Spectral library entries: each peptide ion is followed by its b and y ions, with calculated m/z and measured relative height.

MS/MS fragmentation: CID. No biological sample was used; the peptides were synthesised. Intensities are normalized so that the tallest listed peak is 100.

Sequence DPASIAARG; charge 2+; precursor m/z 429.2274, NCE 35
213.087	19	b2
232.140	8	y2
244.153	3	y5(2+)
284.124	55	b3
287.669	2	y6(2+)
303.178	43	y3
323.188	7	y7(2+)
371.156	62	b4
374.215	100	y4
391.711	49	b8(2+)
484.240	32	b5
487.299	67	y5
555.277	43	b6
574.331	81	y6
626.314	7	b7
645.368	27	y7

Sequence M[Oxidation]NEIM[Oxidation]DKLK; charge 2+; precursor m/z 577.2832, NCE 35
260.197	30	y2
262.086	45	b2
388.292	100	y3
391.128	74	b3
446.744	9	y7(2+)
503.319	30	y4
504.212	87	b4
650.354	55	y5
651.248	26	b5
763.438	98	y6
766.275	98	b6
892.481	49	y7
894.370	26	b7
1006.524	15	y8
1007.454	89	b8

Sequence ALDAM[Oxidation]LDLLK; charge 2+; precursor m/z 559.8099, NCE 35
185.128	12	b2
260.197	6	y2
300.155	11	b3
301.200	1	y5(2+)
371.193	4	b4
373.281	8	y3
374.717	3	y6(2+)
410.236	2	y7(2+)
467.749	21	y8(2+)
488.308	14	y4
518.228	8	b5
524.291	13	y9(2+)
601.392	16	y5
631.312	8	b6
746.339	7	b7
748.427	20	y6
819.464	24	y7
859.423	9	b8
934.491	100	y8
972.507	19	b9

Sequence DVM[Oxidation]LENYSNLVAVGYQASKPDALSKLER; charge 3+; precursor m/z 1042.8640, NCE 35
362.138	13	b3
475.222	7	b4
514.790	3	y9(2+)
578.838	1	y10(2+)
604.265	8	b5
622.354	1	y11(2+)
632.373	2	y5
657.872	5	y12(2+)
718.308	4	b6
721.902	3	y13(2+)
745.457	2	y6
803.433	4	y14(2+)
816.494	8	y7
831.944	56	y15(2+)
881.371	31	b7
916.997	52	y17(2+)
931.521	2	y8
966.531	32	y18(2+)
968.403	9	b8
1023.073	35	y19(2+)
1028.573	13	y9
1080.095	23	y20(2+)
1082.446	3	b9
1123.611	85	y21(2+)
1156.049	2	b21(2+)
1156.668	3	y10
1195.530	8	b10
1205.142	54	y22(2+)
1243.700	2	y11
1262.164	100	y23(2+)
1291.626	2	b24(2+)
1294.598	6	b11
1314.738	1	y12
1326.685	83	y24(2+)
1365.635	9	b12
1383.227	50	y25(2+)
1456.745	9	y26(2+)
1464.704	5	b13
1476.737	2	b27(2+)
1662.881	2	y15

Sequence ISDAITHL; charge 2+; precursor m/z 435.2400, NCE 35
201.123	35	b2
269.161	5	y2
316.150	8	b3
335.182	2	y6(2+)
369.693	11	b7(2+)
370.208	29	y3
378.698	8	y7(2+)
387.187	17	b4
483.293	27	y4
500.271	11	b5
554.330	18	y5
669.357	100	y6
738.378	10	b7
756.389	44	y7

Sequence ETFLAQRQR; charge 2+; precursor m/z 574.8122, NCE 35
175.119	6	y1
231.098	2	b2
303.178	9	y2
329.691	2	y5(2+)
378.166	10	b3
386.233	6	y6(2+)
459.279	10	y3
487.756	6	b8(2+)
491.250	2	b4
510.291	100	y8(2+)
562.287	3	b5
587.337	2	y4
658.374	6	y5
771.458	2	y6
846.447	9	b7
974.505	11	b8

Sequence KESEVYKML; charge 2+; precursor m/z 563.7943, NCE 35
258.145	9	b2
263.142	37	y2
345.177	2	b3
391.237	21	y3
432.727	4	b7(2+)
474.219	10	b4
498.247	100	b8(2+)
554.301	72	y4
573.288	14	b5
653.369	9	y5
736.351	41	b6
782.412	5	y6
864.446	94	b7
869.444	31	y7
995.487	4	b8
998.486	31	y8

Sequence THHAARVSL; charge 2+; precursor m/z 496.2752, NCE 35
219.134	1	y2
239.114	61	b2
337.678	2	b6(2+)
376.173	14	b3
377.222	44	y7(2+)
387.212	10	b7(2+)
430.728	17	b8(2+)
445.751	11	y8(2+)
447.210	6	b4
474.303	5	y4
545.341	11	y5
616.378	29	y6
674.348	2	b6
753.437	100	y7
773.417	1	b7

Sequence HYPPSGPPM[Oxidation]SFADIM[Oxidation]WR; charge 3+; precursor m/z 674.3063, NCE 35
301.130	14	b2
311.163	2	y4(2+)
361.198	19	y2
368.676	7	y5(2+)
398.182	2	b3
404.195	3	y6(2+)
417.201	9	b8(2+)
477.729	6	y7(2+)
490.718	15	b9(2+)
495.235	2	b4
508.234	28	y3
521.245	3	y8(2+)
534.234	18	b10(2+)
582.267	62	b5
594.762	5	y9(2+)
607.769	91	b11(2+)
621.318	27	y4
639.289	38	b6
643.287	100	y10(2+)
691.815	35	y11(2+)
700.801	24	b13(2+)
720.326	21	y12(2+)
736.341	57	b7
757.343	38	b14(2+)
763.842	3	y13(2+)
807.382	78	y6
812.368	10	y14(2+)
830.860	40	b15(2+)
833.394	4	b8
860.895	50	y15(2+)
923.900	13	b16(2+)
942.426	2	y16(2+)
954.450	12	y7
980.429	6	b9
1041.482	14	y8
1067.462	5	b10
1188.518	1	y9
1285.567	4	y10

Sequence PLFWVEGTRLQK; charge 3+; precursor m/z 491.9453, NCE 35
211.144	7	b2
351.716	6	y6(2+)
358.213	3	b3
416.238	2	y7(2+)
544.292	2	b4
558.812	16	y9(2+)
632.346	100	y10(2+)
643.360	2	b5
664.362	2	b11(2+)
688.888	23	y11(2+)
702.426	2	y6
772.403	1	b6
831.468	2	y7
930.537	1	y8

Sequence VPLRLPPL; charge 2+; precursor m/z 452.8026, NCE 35
197.128	3	b2
229.155	7	y2
326.207	26	y3
338.729	16	b6(2+)
387.255	13	b7(2+)
403.268	100	y7(2+)
439.292	4	y4
466.314	6	b4
579.398	24	b5
595.393	3	y5
676.450	5	b6
708.477	13	y6
805.529	6	y7

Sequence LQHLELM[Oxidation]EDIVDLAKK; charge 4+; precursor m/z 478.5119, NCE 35
147.113	3	y1
225.146	3	y6(3+)
230.168	15	y4(2+)
242.150	7	b2
246.650	2	b4(2+)
275.208	5	y2
287.682	16	y5(2+)
311.171	11	b5(2+)
337.216	23	y6(2+)
344.197	5	y9(3+)
346.245	20	y3
367.713	11	b6(2+)
379.209	18	b3
393.209	11	y10(3+)
393.758	43	y7(2+)
430.904	46	y11(3+)
441.231	30	b7(2+)
451.271	41	y8(2+)
459.329	44	y4
492.293	10	b4
505.752	11	b8(2+)
511.613	20	y13(3+)
515.793	41	y9(2+)
557.299	46	y14(3+)
563.266	100	b9(2+)
574.356	89	y5
589.310	80	y10(2+)
599.985	26	y15(3+)
619.808	56	b10(2+)
621.336	38	b5
645.852	51	y11(2+)
669.342	7	b11(2+)
673.424	31	y6
710.374	10	y12(2+)
726.856	15	b12(2+)
734.420	11	b6
766.916	7	y13(2+)
786.508	7	y7
881.455	2	b7
882.964	2	b15(2+)
1125.525	8	b9

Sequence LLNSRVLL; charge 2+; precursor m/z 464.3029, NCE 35
132.102	1	y1
227.175	31	b2
245.186	15	y2
341.218	6	b3
342.214	7	b6(2+)
344.254	3	y3
351.219	2	y6(2+)
398.756	44	b7(2+)
407.761	5	y7(2+)
428.250	2	b4
500.355	4	y4
584.352	8	b5
587.388	12	y5
683.420	37	b6
701.430	100	y6
796.504	36	b7
814.515	5	y7